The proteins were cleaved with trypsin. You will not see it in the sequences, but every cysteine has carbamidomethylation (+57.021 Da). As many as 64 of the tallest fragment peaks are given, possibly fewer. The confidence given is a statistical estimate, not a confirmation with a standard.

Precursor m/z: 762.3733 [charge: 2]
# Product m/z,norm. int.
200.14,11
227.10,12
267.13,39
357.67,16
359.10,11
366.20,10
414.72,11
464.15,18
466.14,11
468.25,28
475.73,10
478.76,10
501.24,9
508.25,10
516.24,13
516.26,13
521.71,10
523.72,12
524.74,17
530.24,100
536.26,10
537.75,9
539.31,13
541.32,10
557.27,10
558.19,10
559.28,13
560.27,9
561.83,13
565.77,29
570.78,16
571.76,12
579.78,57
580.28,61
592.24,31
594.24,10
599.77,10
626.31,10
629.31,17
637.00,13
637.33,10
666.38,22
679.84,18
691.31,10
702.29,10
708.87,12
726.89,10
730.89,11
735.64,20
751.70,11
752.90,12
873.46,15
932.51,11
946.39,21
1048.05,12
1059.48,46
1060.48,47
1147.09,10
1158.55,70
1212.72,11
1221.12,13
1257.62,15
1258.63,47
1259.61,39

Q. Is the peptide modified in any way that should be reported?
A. No, none.

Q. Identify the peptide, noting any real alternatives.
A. {"SECSKPEQLVVTF": "99%"}

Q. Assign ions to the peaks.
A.
- 267.13: y2
- 359.10: b3-H2O
- 366.20: y3
- 464.15: b4
- 468.25: internal PEQL
- 530.24: b9^2+
- 570.78: b10-H2O^2+
- 579.78: b10^2+
- 580.28: b10^2+ iso1
- 592.24: b5
- 629.31: b11^2+
- 666.38: internal PEQLVV
- 679.84: b12^2+
- 932.51: y8
- 946.39: b8
- 1059.48: b9
- 1060.48: b9 iso1
- 1158.55: b10
- 1257.62: b11

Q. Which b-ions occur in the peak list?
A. b4, b5, b8, b9, b10, b11 and b12.

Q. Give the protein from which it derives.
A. Solute carrier family 25 member 3 (SLC25A3, Q00325), residues 255 to 267.